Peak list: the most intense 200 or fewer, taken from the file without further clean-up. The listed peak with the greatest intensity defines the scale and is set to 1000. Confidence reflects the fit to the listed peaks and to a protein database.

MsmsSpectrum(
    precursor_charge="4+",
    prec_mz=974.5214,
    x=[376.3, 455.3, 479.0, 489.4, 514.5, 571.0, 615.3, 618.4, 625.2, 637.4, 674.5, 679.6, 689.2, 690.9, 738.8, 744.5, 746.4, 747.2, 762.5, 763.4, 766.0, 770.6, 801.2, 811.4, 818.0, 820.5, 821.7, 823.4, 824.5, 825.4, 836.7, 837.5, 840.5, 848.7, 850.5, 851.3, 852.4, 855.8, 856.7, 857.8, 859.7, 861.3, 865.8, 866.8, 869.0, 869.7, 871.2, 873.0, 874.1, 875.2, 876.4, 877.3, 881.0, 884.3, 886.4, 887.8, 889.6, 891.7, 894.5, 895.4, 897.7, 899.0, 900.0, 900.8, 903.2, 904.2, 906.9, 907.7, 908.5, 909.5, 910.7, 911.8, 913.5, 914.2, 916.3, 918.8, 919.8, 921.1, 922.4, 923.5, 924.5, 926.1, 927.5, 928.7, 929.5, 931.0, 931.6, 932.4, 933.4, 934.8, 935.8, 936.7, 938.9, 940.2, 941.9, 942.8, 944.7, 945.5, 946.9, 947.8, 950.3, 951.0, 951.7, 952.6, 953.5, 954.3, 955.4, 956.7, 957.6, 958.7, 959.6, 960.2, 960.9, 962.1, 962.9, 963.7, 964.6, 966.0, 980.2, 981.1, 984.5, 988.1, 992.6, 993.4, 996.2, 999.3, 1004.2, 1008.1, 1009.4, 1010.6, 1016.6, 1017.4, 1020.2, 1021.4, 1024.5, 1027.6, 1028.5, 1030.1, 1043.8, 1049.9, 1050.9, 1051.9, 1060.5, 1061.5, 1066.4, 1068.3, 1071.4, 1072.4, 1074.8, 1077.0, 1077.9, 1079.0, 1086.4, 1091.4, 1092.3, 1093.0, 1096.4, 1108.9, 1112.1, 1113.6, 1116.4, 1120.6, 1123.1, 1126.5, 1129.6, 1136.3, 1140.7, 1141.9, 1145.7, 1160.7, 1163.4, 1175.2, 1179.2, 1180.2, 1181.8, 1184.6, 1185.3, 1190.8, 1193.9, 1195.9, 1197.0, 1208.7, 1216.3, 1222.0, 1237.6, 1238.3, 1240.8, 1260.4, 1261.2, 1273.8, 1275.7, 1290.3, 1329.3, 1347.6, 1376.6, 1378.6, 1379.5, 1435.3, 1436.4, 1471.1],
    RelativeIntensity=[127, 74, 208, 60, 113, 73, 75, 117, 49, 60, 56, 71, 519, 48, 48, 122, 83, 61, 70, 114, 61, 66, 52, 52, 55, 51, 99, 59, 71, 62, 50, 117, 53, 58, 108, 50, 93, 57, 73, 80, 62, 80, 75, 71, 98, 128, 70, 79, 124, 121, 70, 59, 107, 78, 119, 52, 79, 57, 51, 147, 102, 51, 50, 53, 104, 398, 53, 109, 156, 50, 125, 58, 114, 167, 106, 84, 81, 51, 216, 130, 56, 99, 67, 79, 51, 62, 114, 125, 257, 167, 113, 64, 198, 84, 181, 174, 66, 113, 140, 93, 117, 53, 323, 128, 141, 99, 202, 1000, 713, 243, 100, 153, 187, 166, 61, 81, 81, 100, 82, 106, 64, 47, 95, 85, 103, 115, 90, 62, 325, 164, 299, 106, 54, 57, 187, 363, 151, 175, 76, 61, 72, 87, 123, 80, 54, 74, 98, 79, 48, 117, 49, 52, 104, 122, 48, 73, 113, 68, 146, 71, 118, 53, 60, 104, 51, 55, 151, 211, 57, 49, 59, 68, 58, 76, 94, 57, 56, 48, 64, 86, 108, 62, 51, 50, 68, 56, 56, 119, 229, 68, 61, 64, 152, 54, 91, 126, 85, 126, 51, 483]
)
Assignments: nothing assigned
Interpretation: no peptide assigned

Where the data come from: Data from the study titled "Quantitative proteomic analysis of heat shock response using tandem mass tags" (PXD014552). organism=Saccharomyces cerevisiae. Sample details: run type: fraction series; method: TMT 2-plex, multinotch SPS-MS3, Orbitrap Fusion; fraction: super-fraction 9. The fragment scans are low resolution (about ±0.5 m/z).